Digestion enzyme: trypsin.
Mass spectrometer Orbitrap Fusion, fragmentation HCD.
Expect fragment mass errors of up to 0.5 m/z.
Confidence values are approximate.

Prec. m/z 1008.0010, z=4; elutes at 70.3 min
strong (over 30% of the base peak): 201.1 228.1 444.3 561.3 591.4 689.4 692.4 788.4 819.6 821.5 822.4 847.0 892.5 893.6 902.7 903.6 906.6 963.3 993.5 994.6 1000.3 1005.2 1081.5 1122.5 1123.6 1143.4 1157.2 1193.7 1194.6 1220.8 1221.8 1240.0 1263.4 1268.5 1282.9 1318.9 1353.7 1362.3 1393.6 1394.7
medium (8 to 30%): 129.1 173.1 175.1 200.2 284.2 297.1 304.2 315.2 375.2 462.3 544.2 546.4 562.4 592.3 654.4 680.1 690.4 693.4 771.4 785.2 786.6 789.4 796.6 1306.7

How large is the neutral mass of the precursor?
4027.975 Da, found by subtracting 1.00728 from the m/z and multiplying the difference by 4.

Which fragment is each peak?
- y1, 175.1
- a2, 200.2
- b2, 228.1
- b3-H2O, 297.1
- y2, 304.2
- b3, 315.2
- y3, 375.2
- b4-H2O, 444.3
- b4, 462.3
- b5-NH3, 544.2
- b5, 561.3
- y5, 591.4
- b6, 689.4
- y6, 692.4
- y6+i, 693.4
- b7-NH3, 771.4
- b7, 788.4
- b7+i, 789.4
- y7, 821.5
- y7+i, 822.4
- y8, 892.5
- y8+i, 893.6
- y9, 993.5
- y31^3, 1081.5
- y10, 1122.5
- y10+i, 1123.6
- y33^3, 1157.2
- y11, 1193.7
- y11+i, 1194.6
- b23^2, 1220.8
- y12, 1306.7
- b25^2, 1318.9
- b26^2, 1362.3
- y13, 1393.6
- y13+i, 1394.7

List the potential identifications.
LNSFVQVEAPEQKGTEAKPGQSNPVSIAETAETCIAER (prob. 0.99)

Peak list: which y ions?
y1, y2, y3, y5, y6, y7, y8, y9, y10, y11, y12, y13, y31 and y33.

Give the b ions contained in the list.
b2, b3, b4, b5, b6, b7, b23, b25 and b26.